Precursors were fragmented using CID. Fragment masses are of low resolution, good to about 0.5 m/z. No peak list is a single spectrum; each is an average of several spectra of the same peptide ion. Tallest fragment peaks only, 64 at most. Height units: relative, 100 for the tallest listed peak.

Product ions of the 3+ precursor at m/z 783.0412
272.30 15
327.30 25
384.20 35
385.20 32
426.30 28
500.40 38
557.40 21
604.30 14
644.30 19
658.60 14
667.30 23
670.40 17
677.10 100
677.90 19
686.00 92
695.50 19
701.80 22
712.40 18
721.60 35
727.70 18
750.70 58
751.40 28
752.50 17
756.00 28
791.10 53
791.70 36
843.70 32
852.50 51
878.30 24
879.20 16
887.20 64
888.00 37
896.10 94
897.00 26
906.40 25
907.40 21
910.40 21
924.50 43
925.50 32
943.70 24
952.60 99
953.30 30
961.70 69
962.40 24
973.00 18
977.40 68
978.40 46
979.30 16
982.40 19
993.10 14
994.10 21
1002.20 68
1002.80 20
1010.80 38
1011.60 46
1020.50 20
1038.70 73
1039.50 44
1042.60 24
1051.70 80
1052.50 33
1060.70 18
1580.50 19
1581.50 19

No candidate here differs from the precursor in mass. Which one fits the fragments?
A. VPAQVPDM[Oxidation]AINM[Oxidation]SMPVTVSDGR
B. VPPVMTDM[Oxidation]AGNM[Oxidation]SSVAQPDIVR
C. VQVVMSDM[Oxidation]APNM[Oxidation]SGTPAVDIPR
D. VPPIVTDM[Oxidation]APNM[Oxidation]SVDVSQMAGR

Choice C (VQVVMSDM[Oxidation]APNM[Oxidation]SGTPAVDIPR). The number of matched b and y ions is 4 for A, 5 for B, 20 for C and 1 for D.

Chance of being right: 95%
Other candidates: VQVVM[Oxidation]SDMAPNM[Oxidation]SGTPAVDIPR - 5%
Assigned peaks, assuming the first: {"272.30": "y2", "500.40": "y4", "670.40": "y6", "384.20": "y7^2", "686.00": "y13^2", "721.60": "y14^2", "852.50": "y16^2", "896.10": "y17^2", "961.70": "y18^2", "1010.80": "y19^2", "1060.70": "y20^2", "327.30": "b3", "426.30": "b4", "557.40": "b5", "644.30": "b6", "906.40": "b8", "977.40": "b9", "1580.50": "b15", "791.10": "b15^2", "924.50": "b18^2", "982.40": "b19^2", "1038.70": "b20^2", "973.00": "b19-18^2", "878.30": "a8", "978.40": "b9 M+1", "1581.50": "b15 M+1"}